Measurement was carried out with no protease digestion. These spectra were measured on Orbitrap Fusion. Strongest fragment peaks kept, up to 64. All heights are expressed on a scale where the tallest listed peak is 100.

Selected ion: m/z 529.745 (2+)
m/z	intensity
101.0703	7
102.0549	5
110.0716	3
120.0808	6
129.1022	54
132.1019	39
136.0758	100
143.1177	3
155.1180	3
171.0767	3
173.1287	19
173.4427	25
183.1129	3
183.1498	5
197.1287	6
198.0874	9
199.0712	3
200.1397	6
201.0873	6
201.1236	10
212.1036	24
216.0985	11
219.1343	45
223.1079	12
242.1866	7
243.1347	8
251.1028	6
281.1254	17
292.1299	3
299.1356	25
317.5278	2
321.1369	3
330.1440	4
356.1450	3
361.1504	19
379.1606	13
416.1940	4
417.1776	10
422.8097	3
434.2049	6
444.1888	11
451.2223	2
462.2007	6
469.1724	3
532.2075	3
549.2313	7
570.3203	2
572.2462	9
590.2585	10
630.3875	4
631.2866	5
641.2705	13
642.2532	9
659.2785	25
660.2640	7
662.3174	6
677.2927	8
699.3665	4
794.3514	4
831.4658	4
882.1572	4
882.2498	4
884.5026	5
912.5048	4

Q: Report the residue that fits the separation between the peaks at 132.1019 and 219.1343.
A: The spacing of 87.0324 matches serine (S), whose residue mass is 87.0320.

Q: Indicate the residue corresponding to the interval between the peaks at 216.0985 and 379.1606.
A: The spacing comes out at 163.0621. That corresponds to tyrosine (Y), residue mass 163.0633.

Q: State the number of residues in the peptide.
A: A total of 9 residues.

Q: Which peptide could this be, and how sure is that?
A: QSYPNSYSL
P(correct): 0.99

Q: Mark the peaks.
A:
136.0758  imm(Y)
219.1343  y2
132.1019  y1
299.1356  internal-PNS
659.2785  b6-H2O
212.1036  internal-PN
361.1504  b3-H2O
281.1254  internal-PNS-H2O
379.1606  b3
223.1079  internal-SY-CO
216.0985  b2
590.2585  b5
201.1236  y2-H2O
198.0874  b2-H2O
572.2462  b5-H2O
677.2927  b6
549.2313  internal-PNSYS
101.0703  a1
660.2640  b6-NH3
462.2007  internal-SYPN
662.3174  y6-H2O
251.1028  internal-SY
199.0712  b2-NH3
451.2223  y4-H2O

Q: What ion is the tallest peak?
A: The ion imm(Y) accounts for m/z 136.0758: the immonium ion of tyrosine.

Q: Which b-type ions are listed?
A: b2, b3, b5 and b6.